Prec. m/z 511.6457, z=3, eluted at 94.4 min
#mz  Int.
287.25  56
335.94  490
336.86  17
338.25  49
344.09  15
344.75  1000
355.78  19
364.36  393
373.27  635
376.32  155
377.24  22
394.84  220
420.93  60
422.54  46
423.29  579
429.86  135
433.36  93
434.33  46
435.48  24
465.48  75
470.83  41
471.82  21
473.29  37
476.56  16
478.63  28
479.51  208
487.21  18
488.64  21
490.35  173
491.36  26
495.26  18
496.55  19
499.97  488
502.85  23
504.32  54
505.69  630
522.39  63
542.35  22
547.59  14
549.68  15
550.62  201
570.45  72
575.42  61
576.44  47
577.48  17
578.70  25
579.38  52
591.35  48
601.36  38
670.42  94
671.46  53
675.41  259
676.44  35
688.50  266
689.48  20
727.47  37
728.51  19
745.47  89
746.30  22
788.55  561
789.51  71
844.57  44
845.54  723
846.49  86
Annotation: 344.75 (y4 2+), 845.54 (b7), 373.27 (y5 2+), 505.69 (parent-H2O 3+), 423.29 (b7 2+), 788.55 (b6), 688.50 (y4), 675.41 (b5), 394.84 (b6 2+), 490.35 (y2), 376.32 (y1), 429.86 (y6 2+), 670.42 (y4-H2O), 745.47 (y5), 846.49 (b7 M+1), 465.48 (y7 2+), 789.51 (b6 M+1), 522.39 (b9 2+), 338.25 (b5 2+), 591.35 (y3), 727.47 (y5-H2O), 473.29 (y2-NH3), 676.44 (b5 M+1), 491.36 (y2 M+1), 746.30 (y5 M+1), 689.48 (y4 M+1), 728.51 (y5-H2O M+1)
Top candidate: [TMT6plex]-FVAGALGPTNK[TMT6plex]
ID confidence: confident, 99%
Calculated mass: 1531.9128 Da; Error: +1.6 ppm; Bond coverage: 7 of 10; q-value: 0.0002; Organism: Homo sapiens; Observed mass: 1531.915 Da; Residues the ladder does not order: F1-G4

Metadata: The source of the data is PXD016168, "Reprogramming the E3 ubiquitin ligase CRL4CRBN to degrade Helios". Sample origin: Homo sapiens. Sample conditions: run type: fraction series; strain: Jurkat; material: cells; health: T-cell acute lymphoblastic leukemia cell line; time: 4 hours; tmt channels: vehicle (DMSO) x3, ALV1 1 µM, ALV2 1 µM; fraction: 9. The proteins underwent trypsin digestion. Setup: Orbitrap Fusion Lumos, CID. Fragment tolerance: 0.5 m/z.